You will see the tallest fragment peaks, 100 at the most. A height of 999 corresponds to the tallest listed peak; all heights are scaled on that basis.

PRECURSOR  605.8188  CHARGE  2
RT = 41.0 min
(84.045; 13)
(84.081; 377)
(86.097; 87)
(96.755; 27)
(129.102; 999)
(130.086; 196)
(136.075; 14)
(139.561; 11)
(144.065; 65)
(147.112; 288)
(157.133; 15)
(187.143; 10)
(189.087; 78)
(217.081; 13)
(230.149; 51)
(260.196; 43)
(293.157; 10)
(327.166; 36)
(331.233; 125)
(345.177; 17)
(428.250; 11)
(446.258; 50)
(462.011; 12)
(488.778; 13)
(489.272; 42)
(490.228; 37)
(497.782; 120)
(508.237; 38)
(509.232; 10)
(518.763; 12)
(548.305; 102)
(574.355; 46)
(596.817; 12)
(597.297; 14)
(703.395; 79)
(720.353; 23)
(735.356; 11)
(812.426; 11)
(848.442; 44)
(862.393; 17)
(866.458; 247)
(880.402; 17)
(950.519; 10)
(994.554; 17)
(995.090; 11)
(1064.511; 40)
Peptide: SEKKYDEAIK
Match confidence: 0.65
Other contenders: SEKYKDEAIK (confidence 0.30); SEKKYEDAIK (confidence 0.05)
Two adjacent residues could be the other way round.
Observed mass: 1209.623 Da
Peak annotations under the best match: 147.11 = y1 | 260.20 = y2 | 331.23 = y3 | 866.46 = y7 | 994.55 = y8 | 497.78 = y8^2+ | 217.08 = b2 | 345.18 = b3 | 880.40 = b7 | 129.10 = y1-H2O | 130.09 = y1-NH3 | 720.35 = y6-H2O | 848.44 = y7-H2O | 488.78 = y8-H2O^2+ | 489.27 = y8-NH3^2+ | 327.17 = b3-H2O | 862.39 = b7-H2O | 189.09 = a2 | 596.82 = prec-H2O^2+ | 84.05 = imm(E-H2O) | 84.08 = imm(K-NH3) | 86.10 = imm(L/I) | 136.08 = imm(Y)

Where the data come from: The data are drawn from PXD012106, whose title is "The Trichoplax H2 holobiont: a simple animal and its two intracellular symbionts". The specimen is from Trichoplax sp. H2. The sample: material: whole animals. Protein cleavage by trypsin. MS2 spectra: HCD, acquired on Q Exactive.